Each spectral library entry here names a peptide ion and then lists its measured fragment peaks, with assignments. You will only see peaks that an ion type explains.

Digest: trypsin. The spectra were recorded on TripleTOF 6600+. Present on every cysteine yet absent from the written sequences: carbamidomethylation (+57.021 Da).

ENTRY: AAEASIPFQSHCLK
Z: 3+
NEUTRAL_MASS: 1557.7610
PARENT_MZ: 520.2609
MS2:
1487.74 : 6 (y13)
1416.69 : 21 (y12)
1287.65 : 24 (y11)
1216.62 : 14 (y10)
1129.58 : 8 (y9)
1016.50 : 100 (y8)
919.45 : 5 (y7)
772.39 : 6 (y6)
288.12 : 5 (internal EAS)
272.12 : 11 (b3)
201.12 : 5 (internal SI)
201.09 : 6 (internal AE)
143.08 : 25 (b2)
115.09 : 19 (a2)
102.05 : 6 (immonium E)
Posterior probability: 99%

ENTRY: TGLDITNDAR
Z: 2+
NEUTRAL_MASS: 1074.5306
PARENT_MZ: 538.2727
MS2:
1075.54 : 53 (precursor)
974.50 : 16 (y9)
917.47 : 8 (y8)
804.39 : 100 (y7)
689.36 : 37 (y6)
601.32 : 5 (b6)
583.31 : 5 (b6-H2O)
576.27 : 68 (y5)
559.24 : 4 (y5-NH3)
500.28 : 12 (b5)
475.23 : 14 (y4)
387.19 : 35 (b4)
369.18 : 6 (b4-H2O)
361.18 : 5 (y3)
272.16 : 14 (b3)
246.15 : 8 (y2)
175.12 : 4 (y1)
159.08 : 15 (b2)
131.08 : 5 (a2)
Posterior probability: 99%

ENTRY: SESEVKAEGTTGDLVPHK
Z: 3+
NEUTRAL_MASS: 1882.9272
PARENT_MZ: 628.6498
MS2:
1291.56 : 20 (b13)
1224.63 : 20 (y12)
1119.51 : 6 (b11)
1018.48 : 13 (b10)
869.41 : 40 (b17++)
866.48 : 47 (y8)
834.43 : 100 (y16++)
765.42 : 40 (y7)
622.65 : 33 (precursor-H2O+++)
480.29 : 33 (y4)
433.74 : 13 (y8++)
433.16 : 20 (b4)
381.23 : 67 (y3)
217.08 : 53 (b2)
189.09 : 80 (a2)
187.07 : 20 (internal EG)
Posterior probability: 99%